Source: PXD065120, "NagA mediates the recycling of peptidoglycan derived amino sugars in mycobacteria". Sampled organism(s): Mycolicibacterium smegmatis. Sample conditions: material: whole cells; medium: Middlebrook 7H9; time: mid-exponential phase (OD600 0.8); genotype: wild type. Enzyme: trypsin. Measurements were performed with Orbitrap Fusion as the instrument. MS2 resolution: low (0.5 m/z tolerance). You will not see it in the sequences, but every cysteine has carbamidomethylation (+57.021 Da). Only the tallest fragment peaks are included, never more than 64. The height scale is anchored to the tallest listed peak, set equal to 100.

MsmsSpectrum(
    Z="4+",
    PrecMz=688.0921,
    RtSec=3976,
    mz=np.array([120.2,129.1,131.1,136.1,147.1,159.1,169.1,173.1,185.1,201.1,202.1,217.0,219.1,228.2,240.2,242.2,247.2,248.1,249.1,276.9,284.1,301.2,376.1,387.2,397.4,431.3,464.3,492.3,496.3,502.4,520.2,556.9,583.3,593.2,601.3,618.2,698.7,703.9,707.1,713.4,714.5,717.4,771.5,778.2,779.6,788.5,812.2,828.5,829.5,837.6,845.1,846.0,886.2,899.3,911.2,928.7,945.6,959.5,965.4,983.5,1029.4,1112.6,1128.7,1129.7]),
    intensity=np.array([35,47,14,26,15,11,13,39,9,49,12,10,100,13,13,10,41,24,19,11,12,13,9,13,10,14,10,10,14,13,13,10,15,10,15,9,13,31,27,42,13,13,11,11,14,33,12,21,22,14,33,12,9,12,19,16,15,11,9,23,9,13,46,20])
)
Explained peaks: 147.1 y1, 248.1 y2, 464.3 y4, 601.3 y5, 301.2 y5++, 983.5 y8, 492.3 y8++, 707.1 y12++, 788.5 y13++, 845.1 y14++, 201.1 b2, 129.1 y1-H2O, 583.3 y5-H2O, 965.4 y8-H2O, 173.1 a2, 120.2 imm(F), 136.1 imm(Y), 159.1 imm(W)
Likeliest peptide: AEVQTDGNFVLYTAEKPVWHTDTK
ID confidence: fairly confident
Could also be: none found
Chemical formula: C124H185N31O40
Cleavages seen: 9 of 23
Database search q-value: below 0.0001
Protein's organism: Mycolicibacterium smegmatis